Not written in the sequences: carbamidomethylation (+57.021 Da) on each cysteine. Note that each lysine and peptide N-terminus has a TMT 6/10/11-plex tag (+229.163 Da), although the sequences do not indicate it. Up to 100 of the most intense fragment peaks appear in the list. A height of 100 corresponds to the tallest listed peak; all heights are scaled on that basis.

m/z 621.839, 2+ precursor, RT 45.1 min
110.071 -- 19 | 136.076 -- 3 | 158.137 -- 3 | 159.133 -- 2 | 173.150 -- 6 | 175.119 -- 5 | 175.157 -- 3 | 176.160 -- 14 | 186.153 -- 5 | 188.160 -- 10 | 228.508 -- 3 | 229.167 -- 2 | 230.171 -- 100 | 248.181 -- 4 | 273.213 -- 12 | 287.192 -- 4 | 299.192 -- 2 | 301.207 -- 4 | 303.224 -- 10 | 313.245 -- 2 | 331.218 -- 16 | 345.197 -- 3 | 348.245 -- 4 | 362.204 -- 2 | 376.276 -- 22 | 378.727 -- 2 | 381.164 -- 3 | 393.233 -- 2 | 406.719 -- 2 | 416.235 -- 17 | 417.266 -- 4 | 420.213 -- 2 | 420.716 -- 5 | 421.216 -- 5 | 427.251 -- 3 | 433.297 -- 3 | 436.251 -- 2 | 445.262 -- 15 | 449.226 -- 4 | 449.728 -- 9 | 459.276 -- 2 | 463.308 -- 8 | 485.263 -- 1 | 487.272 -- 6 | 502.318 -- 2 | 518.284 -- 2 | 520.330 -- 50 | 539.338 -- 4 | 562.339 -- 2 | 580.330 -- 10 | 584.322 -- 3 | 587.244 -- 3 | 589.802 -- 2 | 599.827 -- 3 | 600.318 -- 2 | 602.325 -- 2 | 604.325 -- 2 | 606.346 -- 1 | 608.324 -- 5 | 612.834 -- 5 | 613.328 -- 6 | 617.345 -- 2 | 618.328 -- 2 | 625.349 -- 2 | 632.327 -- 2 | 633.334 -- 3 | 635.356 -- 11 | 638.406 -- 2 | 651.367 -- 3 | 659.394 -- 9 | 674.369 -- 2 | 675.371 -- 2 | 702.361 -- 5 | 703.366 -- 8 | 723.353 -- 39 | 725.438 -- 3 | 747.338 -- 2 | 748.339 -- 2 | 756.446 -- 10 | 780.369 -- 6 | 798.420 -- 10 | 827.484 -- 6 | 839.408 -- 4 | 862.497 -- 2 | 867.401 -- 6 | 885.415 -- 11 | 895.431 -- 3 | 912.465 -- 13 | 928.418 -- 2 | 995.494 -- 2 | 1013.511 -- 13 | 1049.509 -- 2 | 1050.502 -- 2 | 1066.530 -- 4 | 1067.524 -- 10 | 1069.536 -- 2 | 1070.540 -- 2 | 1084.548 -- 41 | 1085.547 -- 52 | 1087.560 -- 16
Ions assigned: 376.276 -> y1 +K | 463.308 -> y2 +S | 520.330 -> y3 +G | 635.356 -> y4 +D | 798.420 -> y5 +Y | 912.465 -> y6 +N | 331.218 -> b1 +T | 445.262 -> b2 +N | 608.324 -> b3 +Y | 723.353 -> b4 +D | 780.369 -> b5 +G | 867.401 -> b6 +S | 502.318 -> y3-H2O | 617.345 -> y4-H2O | 618.328 -> y4-NH3 | 895.431 -> y6-NH3 | 427.251 -> b2-H2O | 303.224 -> a1 | 417.266 -> a2 | 580.330 -> a3 | 839.408 -> a6 | 612.834 -> precursor-H2O++ | 613.328 -> precursor-NH3++ | 136.076 -> imm Y | 230.171 -> cleaved tag
Putative IDs:
1) TNYDGSK 0.99
PTMs: only the fixed ones
Chemical formula: C48[13C]8H89N11[15N]2O18
Calculated mass: 1241.6658 Da
From protein: Glucose-6-phosphate isomerase (PGI1, P12709)
Position in protein: 53-59
Organism: Saccharomyces cerevisiae

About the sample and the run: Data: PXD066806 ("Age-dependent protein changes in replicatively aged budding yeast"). Species sampled: Saccharomyces cerevisiae. The peptides come from proteins digested with trypsin. Run on Q Exactive.